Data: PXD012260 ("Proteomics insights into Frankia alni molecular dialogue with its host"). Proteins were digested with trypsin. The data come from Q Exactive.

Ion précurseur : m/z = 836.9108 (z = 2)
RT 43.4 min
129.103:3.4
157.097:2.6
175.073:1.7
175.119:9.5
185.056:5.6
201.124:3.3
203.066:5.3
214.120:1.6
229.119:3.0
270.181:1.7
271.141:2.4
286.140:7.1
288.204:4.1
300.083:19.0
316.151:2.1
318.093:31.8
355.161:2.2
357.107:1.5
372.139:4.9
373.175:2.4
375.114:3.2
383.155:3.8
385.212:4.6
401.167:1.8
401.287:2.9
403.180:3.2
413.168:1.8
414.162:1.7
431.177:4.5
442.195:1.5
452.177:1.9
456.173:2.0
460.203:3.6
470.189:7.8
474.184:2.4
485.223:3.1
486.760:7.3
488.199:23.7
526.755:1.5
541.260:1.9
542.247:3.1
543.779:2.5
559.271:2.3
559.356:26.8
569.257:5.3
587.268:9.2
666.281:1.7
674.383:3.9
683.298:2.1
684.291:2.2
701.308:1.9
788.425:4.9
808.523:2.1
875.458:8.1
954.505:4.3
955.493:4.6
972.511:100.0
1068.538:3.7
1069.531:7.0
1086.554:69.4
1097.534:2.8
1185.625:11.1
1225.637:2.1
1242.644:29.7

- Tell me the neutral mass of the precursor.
  Taking the proton mass 1.00728 off the m/z and then multiplying by 2 gives 1671.807 Da.

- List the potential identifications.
  DSDLGVNPSNDGTIIR
Posterior probability: 0.99

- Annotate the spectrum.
  175.12  y1
288.20  y2
401.29  y3
559.36  y5
674.38  y6
788.43  y7
875.46  y8
972.51  y9
486.76  y9++
1086.55  y10
543.78  y10++
1185.63  y11
1242.64  y12
203.07  b2
318.09  b3
431.18  b4
488.20  b5
587.27  b6
701.31  b7
954.51  y9-H2O
955.49  y9-NH3
1068.54  y10-H2O
1069.53  y10-NH3
185.06  b2-H2O
300.08  b3-H2O
413.17  b4-H2O
470.19  b5-H2O
569.26  b6-H2O
683.30  b7-H2O
175.07  a2
403.18  a4
460.20  a5
559.27  a6
129.10  GV-CO internal
157.10  GV internal
201.12  DL-CO internal
214.12  VN internal
229.12  DL internal
270.18  LGV internal
271.14  GVN internal
286.14  DLG internal
316.15  SDL internal
373.18  SDLG internal
414.16  PSND internal